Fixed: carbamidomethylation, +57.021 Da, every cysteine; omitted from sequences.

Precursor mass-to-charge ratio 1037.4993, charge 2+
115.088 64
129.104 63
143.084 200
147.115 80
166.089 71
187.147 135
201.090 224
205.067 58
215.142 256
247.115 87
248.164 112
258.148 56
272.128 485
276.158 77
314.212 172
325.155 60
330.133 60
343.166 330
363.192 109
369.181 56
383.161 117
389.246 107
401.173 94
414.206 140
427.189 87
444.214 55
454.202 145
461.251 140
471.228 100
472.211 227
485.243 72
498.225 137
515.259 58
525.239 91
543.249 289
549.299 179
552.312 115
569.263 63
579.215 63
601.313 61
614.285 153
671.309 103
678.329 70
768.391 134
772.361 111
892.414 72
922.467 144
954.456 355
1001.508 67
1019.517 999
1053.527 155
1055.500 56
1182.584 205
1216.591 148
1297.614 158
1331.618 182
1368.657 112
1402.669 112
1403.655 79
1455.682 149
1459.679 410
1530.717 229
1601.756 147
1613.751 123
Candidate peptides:
#1 TLVM[Oxidation]GTSADYPPFESVDTK, probability 99%
Bonds covered: 13 of 18 | Order not fixed by the main ion series: T1-L2, G5-T6, P12-E14, S15-V16
Interpreted peaks: 147.115 [y1+], 248.164 [y2+], 363.192 [y3+], 549.299 [y5+], 922.467 [y8+], 1019.517 [y9+], 1182.584 [y10+], 1297.614 [y11+], 1368.657 [y12+], 1455.682 [y13+], 1613.751 [y15+], 215.142 [b2+], 314.212 [b3+], 461.251 [b4+], 892.414 [b9+], 1055.500 [b10+], 129.104 [y1-H2O+], 1001.508 [y9-H2O+], 601.313 [b6-H2O+], 187.147 [a2+], 471.228 [int(PPFE)]

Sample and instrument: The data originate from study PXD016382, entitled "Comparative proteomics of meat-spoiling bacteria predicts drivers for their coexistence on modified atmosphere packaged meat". The sample: material: bacterial cells; medium: meat simulation medium; time: exponential growth phase. Proteolytic enzyme: trypsin. The measurements used Q Exactive HF-X as the mass spectrometer and HCD for fragmentation.